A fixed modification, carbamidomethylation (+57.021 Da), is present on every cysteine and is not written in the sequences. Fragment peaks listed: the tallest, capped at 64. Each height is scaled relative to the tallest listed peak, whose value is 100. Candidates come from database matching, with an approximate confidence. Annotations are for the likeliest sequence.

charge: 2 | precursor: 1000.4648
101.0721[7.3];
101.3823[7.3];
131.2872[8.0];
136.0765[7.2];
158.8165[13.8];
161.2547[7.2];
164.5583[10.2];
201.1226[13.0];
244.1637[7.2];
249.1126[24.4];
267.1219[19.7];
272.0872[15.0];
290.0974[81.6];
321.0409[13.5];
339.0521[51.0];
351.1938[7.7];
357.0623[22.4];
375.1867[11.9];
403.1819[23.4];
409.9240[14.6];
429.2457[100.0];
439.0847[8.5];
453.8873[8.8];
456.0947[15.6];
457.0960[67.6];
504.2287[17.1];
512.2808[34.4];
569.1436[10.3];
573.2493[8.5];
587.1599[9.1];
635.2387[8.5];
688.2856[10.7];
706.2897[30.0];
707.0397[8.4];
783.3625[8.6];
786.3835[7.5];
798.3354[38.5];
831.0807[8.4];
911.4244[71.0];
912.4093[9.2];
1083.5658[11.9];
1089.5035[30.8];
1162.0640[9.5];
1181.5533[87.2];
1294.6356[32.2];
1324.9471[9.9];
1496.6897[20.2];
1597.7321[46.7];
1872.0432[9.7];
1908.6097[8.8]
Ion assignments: [(201.1226, "y2-NH3"), (272.0872, "b3-H2O"), (290.0974, "b3"), (375.1867, "a4"), (403.1819, "b4"), (429.2457, "y4"), (504.2287, "b5"), (512.2808, "y5-H3PO4"), (573.2493, "b6-H2O"), (688.2856, "b7-H2O"), (706.2897, "b7"), (798.3354, "y7"), (911.4244, "y8"), (1083.5658, "y11-H3PO4"), (1089.5035, "b11"), (1181.5533, "y11"), (1294.6356, "y12"), (1496.6897, "y14"), (1597.7321, "y15")]
Proposed peptide: SSDITSDLGNVLTST[+79.9663]PNAK (95%)
Modifications: phosphorylation on T15
Explained intensity: 61%

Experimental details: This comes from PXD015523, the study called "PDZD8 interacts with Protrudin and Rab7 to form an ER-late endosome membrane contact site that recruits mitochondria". The sample originates from Homo sapiens. Experimental condition: strain: HCT116; material: cells; treatment: DSP crosslinking; extract: immunoprecipitation, on-bead tryptic digest. Cleavage enzyme: trypsin. Data were collected on Q Exactive Plus. Where isotope peaks gave a fragment's charge, it was converted to its singly charged m/z.